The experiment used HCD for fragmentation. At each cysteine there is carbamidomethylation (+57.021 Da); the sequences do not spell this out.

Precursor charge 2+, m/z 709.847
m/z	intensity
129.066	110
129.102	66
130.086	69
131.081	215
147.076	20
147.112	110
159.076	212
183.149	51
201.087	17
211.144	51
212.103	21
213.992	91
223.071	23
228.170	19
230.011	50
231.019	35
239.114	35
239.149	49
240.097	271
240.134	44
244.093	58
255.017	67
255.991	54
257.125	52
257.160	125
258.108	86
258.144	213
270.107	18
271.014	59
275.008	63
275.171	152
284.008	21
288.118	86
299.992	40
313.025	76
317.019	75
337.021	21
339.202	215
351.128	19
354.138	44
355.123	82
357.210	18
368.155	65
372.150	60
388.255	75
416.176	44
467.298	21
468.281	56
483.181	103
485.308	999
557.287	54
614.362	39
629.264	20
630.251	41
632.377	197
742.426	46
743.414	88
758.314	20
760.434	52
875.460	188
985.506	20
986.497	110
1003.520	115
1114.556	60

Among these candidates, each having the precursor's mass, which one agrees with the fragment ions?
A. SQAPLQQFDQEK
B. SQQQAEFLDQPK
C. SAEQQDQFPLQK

Candidate C.

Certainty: high, 99%
Fragment assignments: 129.102 = y1-18 | 130.086 = y1-17 | 131.081 = a2 | 147.112 = y1 | 159.076 = b2 | 183.149 = int(PL-28) | 201.087 = int(AE) | 211.144 = int(PL) | 240.097 = int(EQ-18) | 244.093 = int(QD) | 257.125 = int(QQ) | 257.160 = y2-18 | 258.108 = int(EQ) | 258.144 = y2-17 | 270.107 = b3-18 | 275.171 = y2 | 288.118 = b3 | 339.202 = int(PLQ) | 372.150 = int(QQD) | 388.255 = y3 | 416.176 = b4 | 467.298 = y4-18 | 468.281 = y4-17 | 485.308 = y4 | 557.287 = y9-18(2+) | 632.377 = y5 | 743.414 = y6-17 | 760.434 = y6 | 875.460 = y7 | 985.506 = y8-18 | 986.497 = y8-17 | 1003.520 = y8 | 1114.556 = y9-17